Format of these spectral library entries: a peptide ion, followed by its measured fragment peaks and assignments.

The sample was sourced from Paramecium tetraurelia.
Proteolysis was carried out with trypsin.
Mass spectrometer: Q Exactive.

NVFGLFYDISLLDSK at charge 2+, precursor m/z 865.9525
120.082=40.7 imm F
122.082=16.6
129.103=13.3 y1-H2O
136.077=8.6 imm Y
169.097=11.4
186.125=100.0 a2
209.025=7.1
214.128=57.3
224.018=8.5
234.145=11.1 y2
240.144=6.8
242.836=7.4
252.069=9.2
282.795=9.0
295.033=8.8
318.182=10.0 internal-FGL
345.883=8.5
392.179=7.7
418.209=13.3 b4
575.351=9.5 y5
662.368=30.8 y6
686.995=14.7
753.867=9.2
890.486=12.5 y8
938.599=9.8
940.448=11.1
1053.537=40.2 y9
1069.364=10.0
1159.905=12.2
1200.608=17.5 y10
1370.727=10.5 y12
1517.799=11.0 y13
Confidence in the match: very high, 99%

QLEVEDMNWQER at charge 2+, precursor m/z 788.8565
102.056=19.6 imm E
103.190=3.4
104.012=11.9
110.072=7.0
112.088=4.3 imm R-NH3
122.082=41.1
129.104=27.8
136.077=7.7
137.438=4.0
144.064=8.9
175.120=20.4 y1
183.114=8.1
196.144=31.6
197.130=43.9
201.124=7.0 internal-EV-CO
214.155=39.8 a2
224.138=27.1 b2-H2O
225.121=20.9 b2-NH3
229.120=6.5 internal-EV
242.151=22.2 b2
248.410=5.2
251.069=5.3
253.094=7.6
262.141=16.8
272.029=4.9
289.044=5.0
304.163=5.5 y2
321.131=27.8
323.147=8.4
326.173=5.1
333.009=8.7
334.604=5.1
353.179=30.3 b3-H2O
354.162=20.5 b3-NH3
371.194=21.6 b3
432.219=7.5 y3
453.239=6.3 b4-NH3
607.222=7.5
618.297=22.0 y4
670.998=5.2
686.990=10.5
732.345=33.1 y5
771.836=5.8
779.850=63.2 precursor-H2O²⁺
849.801=5.9
863.389=45.2 y6
898.385=5.8
978.416=61.8 y7
982.884=5.4
1088.788=6.6
1089.442=13.6 y8-H2O
1107.457=100.0 y8
1142.293=5.1
1206.508=48.7
1214.377=5.4
1231.775=6.3
1297.898=5.3
1318.535=8.1 y10-NH3
1335.552=63.2 y10
Confidence in the match: very high, 99%

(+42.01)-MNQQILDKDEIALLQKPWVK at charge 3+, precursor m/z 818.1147
101.072=4.9 imm Q
102.056=10.3 imm E
104.054=7.7 imm M
122.082=4.6
129.102=30.6 y1-H2O
130.084=26.6 y1-NH3
132.078=13.6
146.068=26.8
147.118=21.3
174.060=28.4 b1
185.130=8.1 internal-IA
199.182=11.0
226.100=8.3
239.150=11.6
242.149=12.2 internal-QI
243.112=41.2
246.183=10.9 y2
284.140=24.0 internal-PW
288.101=13.3 b2
299.062=8.6
305.128=10.9
354.129=8.7
356.067=5.8
371.167=16.3 internal-NQQ
383.209=19.0 internal-PWV
414.230=9.9
416.159=16.5 b3
428.209=4.9
432.246=5.9
449.782=12.7 y7²⁺
472.240=4.9 internal-LDKD
506.327=7.7 y8²⁺
511.304=16.6 y4-H2O
527.195=11.2 b4-NH3
529.314=100.0 y4
541.833=11.0 y9²⁺
544.220=29.2 b4
564.771=9.7 b9²⁺
601.281=12.1
629.290=8.9 b10²⁺
639.363=4.6
657.353=61.6
685.859=5.3
714.368=12.5
752.448=11.6
767.448=19.2
768.428=10.3 y6-NH3
784.463=13.4 y13²⁺
785.474=37.6 y6
841.971=7.7 y14²⁺
865.522=5.9
898.546=73.9 y7
899.015=13.2
936.564=5.5
955.060=6.6 y16²⁺
955.556=12.1 y16²⁺ isotope
1010.070=16.1 y17-H2O²⁺
1011.625=39.2 y8
1019.095=10.1 y17²⁺
1082.678=41.3 y9
1128.531=23.2 b9
1240.549=5.2 b10-NH3
1257.576=83.7 b10
1440.738=7.4
Confidence in the match: very high, 99%